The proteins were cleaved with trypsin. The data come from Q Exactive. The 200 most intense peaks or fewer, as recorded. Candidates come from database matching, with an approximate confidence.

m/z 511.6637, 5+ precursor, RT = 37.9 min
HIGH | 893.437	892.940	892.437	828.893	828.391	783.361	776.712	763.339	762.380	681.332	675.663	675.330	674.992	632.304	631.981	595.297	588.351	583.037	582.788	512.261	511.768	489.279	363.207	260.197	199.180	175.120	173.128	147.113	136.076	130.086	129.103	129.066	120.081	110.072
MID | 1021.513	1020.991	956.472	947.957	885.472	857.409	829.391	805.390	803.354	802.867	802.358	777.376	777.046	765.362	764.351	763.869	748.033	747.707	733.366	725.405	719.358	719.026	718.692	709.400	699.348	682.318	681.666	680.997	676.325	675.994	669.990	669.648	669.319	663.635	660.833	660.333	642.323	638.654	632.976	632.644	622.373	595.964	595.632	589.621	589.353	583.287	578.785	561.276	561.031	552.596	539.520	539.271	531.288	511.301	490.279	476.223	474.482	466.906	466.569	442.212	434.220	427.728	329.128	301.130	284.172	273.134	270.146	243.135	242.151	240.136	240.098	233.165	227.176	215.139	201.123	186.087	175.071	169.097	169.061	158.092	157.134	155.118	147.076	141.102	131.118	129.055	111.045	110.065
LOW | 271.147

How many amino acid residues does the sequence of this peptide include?
Number of residues: 22.

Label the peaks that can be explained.
175.120 y_1; 489.279 y_4; 588.351 y_5; 725.405 y_6; 363.207 y_6++; 427.728 y_7++; 699.348 y_12++; 466.569 y_12+++; 763.869 y_13++; 828.391 y_14++; 552.596 y_14+++; 892.437 y_15++; 595.297 y_15+++; 956.472 y_16++; 1020.991 y_17++; 680.997 y_17+++; 718.692 y_18+++; 747.707 y_19+++; 776.712 y_20+++; 227.176 b_2; 158.092 y_1-NH3; 947.957 y_16-NH3++; 199.180 a_2; 110.072 imm(H); 466.906 y_12+++ 13C; 490.279 y_4 13C; 589.353 y_5 13C; 595.632 y_15+++ 13C; 595.964 y_15+++ 13C2; 681.332 y_17+++ 13C; 681.666 y_17+++ 13C2; 719.026 y_18+++ 13C; 719.358 y_18+++ 13C2; 777.046 y_20+++ 13C; 777.376 y_20+++ 13C2; 828.893 y_14++ 13C; 829.391 y_14++ 13C2; 892.940 y_15++ 13C; 893.437 y_15++ 13C2

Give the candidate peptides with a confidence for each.
  IISSIEQKEESRGNEEHVNSIR (secure, 99%)

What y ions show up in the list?
y1, y4, y5, y6, y7, y12, y13, y14, y15, y16, y17, y18, y19 and y20.